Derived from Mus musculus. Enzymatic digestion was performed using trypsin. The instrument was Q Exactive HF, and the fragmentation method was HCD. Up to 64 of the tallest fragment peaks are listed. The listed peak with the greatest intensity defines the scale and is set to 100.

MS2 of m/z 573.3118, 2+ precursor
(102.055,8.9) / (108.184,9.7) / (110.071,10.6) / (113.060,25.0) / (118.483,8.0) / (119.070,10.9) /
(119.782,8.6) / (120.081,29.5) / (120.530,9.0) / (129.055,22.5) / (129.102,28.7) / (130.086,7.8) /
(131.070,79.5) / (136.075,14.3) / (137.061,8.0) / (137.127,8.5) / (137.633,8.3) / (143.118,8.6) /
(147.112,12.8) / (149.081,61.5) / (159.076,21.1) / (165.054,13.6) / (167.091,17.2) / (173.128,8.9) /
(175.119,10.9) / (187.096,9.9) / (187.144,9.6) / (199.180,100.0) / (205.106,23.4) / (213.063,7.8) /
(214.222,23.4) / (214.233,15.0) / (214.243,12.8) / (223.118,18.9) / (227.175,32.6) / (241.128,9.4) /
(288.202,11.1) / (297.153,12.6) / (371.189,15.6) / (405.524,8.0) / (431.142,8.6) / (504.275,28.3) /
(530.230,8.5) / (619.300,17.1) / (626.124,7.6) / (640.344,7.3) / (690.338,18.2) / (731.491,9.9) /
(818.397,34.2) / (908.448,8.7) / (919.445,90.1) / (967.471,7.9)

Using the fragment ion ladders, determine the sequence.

For precursor m/z 573.3118 and charge 2+: neutral mass 1144.609 Da.

y ladder from the C-terminus, baseline water + proton = 19.018:
y1 175.119: +156.101 = R
y2 288.202: +113.083 = L/I
y4 504.275: +216.073 = a gap that may be D + T, or E + S (this step gives no order)
y5 619.300: +115.025 = D
y6 690.338: +71.038 = A
y ion 818.397: +128.059 = a gap that may be Q, or A + G (this step gives no order)
y ion 919.445: +101.048 = T
End of the y ladder to MH+: 226.17 = tentatively L/I + L/I

Partial sequence: (226.17 Da)T(128.059 Da)AD(216.073 Da)LR. L = Leu or Ile.

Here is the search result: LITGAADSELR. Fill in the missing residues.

LI weighs 226.168, for the gap of 226.17.
GA weighs 128.059, for the gap of 128.059.
SE weighs 216.075, for the gap of 216.073.
Peptide mass: 1144.609 Da (calculated).

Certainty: secure, 99%
Peak identities:
immonium E: 102.055
y1: 175.119
a2: 199.180
b2: 227.175
y2: 288.202
y4: 504.275
y5: 619.300
y6: 690.338
y8: 818.397
y9: 919.445